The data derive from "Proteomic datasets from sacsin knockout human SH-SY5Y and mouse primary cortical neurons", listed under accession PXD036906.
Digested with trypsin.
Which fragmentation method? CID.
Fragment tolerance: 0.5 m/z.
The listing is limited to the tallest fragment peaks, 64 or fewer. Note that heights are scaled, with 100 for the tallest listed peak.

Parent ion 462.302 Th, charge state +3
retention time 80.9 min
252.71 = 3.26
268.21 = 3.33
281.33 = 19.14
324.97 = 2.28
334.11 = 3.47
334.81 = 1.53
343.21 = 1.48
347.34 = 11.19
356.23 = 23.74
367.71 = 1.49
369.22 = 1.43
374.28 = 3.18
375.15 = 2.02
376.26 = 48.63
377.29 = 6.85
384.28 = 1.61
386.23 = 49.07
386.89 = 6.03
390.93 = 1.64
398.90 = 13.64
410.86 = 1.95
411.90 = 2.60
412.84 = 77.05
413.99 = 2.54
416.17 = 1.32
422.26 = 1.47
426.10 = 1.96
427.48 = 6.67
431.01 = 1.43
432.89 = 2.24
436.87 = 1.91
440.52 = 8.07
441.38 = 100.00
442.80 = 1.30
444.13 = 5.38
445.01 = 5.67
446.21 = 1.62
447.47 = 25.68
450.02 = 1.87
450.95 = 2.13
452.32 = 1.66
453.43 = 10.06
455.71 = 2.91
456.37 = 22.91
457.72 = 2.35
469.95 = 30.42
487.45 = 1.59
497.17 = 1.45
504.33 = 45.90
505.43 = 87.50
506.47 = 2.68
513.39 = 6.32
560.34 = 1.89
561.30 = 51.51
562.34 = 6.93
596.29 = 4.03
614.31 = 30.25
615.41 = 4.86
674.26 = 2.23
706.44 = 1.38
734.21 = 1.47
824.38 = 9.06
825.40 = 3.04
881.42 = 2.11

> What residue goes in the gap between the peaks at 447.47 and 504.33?
The match is glycine (G): gap 56.86, residue mass 57.02.

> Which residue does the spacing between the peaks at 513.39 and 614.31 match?
The observed gap, 100.92, agrees with the residue mass of threonine (T), 101.05.

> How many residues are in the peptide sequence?
10 residues.

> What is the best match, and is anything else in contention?
[+229.1629]-GIITPIGGAK[+229.1629] [very high]

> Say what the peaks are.
y1 at 376.26 | y2 at 447.47 | y3 at 504.33 | y3 2+ at 252.71 | y4 at 561.30 | y4 2+ at 281.33 | y6 2+ at 386.23 | b3 at 513.39 | b4 at 614.31 | b5 2+ at 356.23 | b6 2+ at 412.84 | b7 at 881.42 | b7 2+ at 441.38 | b8 2+ at 469.95 | b9 2+ at 505.43 | b4-H2O at 596.29 | b5-H2O 2+ at 347.34 | prec-H2O 3+ at 456.37 | y1 M+1 at 377.29 | y4 M+1 at 562.34 | b4 M+1 at 615.41

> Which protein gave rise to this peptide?
Kinesin-like protein KIF21B (Kif21b, Q9QXL1), residues 1284 to 1293.

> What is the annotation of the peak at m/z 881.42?
That peak, m/z 881.42, is b7: the first 7 residues (GIITPIG), charge 1+.

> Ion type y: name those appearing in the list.
y1, y2, y3, y4 and y6.

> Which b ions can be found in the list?
b3, b4, b5, b6, b7, b8 and b9.